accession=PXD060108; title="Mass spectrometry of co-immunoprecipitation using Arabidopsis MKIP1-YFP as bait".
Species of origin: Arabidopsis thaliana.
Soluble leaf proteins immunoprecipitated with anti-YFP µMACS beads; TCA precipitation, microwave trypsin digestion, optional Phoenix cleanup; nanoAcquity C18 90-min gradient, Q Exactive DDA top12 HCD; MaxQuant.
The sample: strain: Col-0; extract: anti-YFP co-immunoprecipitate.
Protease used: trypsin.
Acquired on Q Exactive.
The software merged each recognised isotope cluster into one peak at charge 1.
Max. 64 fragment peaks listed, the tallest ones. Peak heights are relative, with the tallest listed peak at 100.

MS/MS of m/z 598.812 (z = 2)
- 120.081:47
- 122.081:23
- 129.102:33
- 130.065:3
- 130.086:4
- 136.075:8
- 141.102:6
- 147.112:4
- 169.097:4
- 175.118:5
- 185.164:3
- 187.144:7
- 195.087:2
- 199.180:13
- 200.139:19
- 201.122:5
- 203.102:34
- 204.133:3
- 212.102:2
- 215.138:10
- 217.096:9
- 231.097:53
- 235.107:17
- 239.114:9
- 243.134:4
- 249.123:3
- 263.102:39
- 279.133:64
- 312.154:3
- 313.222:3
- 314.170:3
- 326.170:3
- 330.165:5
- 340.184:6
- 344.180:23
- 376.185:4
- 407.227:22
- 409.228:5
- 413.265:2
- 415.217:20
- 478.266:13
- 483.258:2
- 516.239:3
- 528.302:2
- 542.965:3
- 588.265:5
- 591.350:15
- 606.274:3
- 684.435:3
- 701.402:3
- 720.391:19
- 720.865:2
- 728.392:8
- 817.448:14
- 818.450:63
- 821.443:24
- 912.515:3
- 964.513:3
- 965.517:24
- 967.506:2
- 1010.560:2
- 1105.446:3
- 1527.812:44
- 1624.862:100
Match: FDITEIAKPY
P(correct): 0.99
Mods: none; Calculated monoisotopic mass: 1195.6125 Da; Matched intensity: 38%; Cleavages seen: 7 of 9; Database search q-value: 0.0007; Observed mass: 1195.609 Da; Specificity: one end was not made by the enzyme; Residues whose order the peaks leave open: F1-D2, P9-Y10
Annotated peaks:
279.133,y2
120.081,F immonium
263.102,b2
821.443,y7
344.180,internal ITE
407.227,y3
415.217,internal TEIA
720.391,y6
235.107,a2
591.350,y5
478.266,y4
136.075,Y immonium
330.165,internal DIT
588.265,b5-H2O
376.185,b3
314.170,internal EIA
313.222,internal IAK
312.154,internal DIT-H2O
326.170,internal ITE-H2O
606.274,b5